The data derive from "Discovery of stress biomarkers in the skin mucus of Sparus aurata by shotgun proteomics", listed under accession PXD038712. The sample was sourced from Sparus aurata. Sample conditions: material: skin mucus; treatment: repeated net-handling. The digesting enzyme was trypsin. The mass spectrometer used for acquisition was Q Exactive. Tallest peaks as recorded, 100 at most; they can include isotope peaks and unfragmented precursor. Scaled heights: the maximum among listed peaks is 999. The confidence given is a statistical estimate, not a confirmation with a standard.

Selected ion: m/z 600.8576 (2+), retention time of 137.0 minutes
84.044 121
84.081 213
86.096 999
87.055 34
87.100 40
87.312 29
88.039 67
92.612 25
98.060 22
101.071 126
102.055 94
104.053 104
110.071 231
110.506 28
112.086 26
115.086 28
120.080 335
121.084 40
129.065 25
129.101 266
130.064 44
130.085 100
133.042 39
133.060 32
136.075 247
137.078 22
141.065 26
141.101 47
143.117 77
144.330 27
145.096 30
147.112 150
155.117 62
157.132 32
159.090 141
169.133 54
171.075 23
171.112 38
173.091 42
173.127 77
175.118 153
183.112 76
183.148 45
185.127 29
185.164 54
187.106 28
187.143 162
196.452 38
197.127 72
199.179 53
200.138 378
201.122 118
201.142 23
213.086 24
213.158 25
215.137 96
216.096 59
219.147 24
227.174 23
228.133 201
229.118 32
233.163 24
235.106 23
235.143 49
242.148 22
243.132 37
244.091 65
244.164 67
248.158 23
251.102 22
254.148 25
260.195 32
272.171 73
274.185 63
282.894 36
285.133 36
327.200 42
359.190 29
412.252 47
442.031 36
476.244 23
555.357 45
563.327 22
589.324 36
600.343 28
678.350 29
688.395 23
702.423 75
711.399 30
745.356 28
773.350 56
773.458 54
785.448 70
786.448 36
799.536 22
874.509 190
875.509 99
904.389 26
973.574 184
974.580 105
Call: NIVTAFGLIPR
Estimated probability: 0.99
PTMs: none
Error: -1.7 ppm
Bonds covered: 7 of 10
Source protein: Pseudouridylate synthase 7 homolog (PUS7, A0A671YT09)
Species: Sparus aurata
Neutral mass: 1199.701 Da
Residues whose order the peaks leave open: N1-I2, G7-I9
Explained peaks: {"86.10": "immonium L/I", "87.06": "a1", "87.10": "immonium L/I 13C", "112.09": "immonium R-17", "120.08": "immonium F", "121.08": "immonium F 13C", "175.12": "y1", "200.14": "a2", "201.14": "a2 13C", "228.13": "b2", "272.17": "y2", "327.20": "b3", "555.36": "y5", "702.42": "y6", "773.46": "y7", "874.51": "y8", "875.51": "y8 13C", "973.57": "y9", "974.58": "y9 13C"}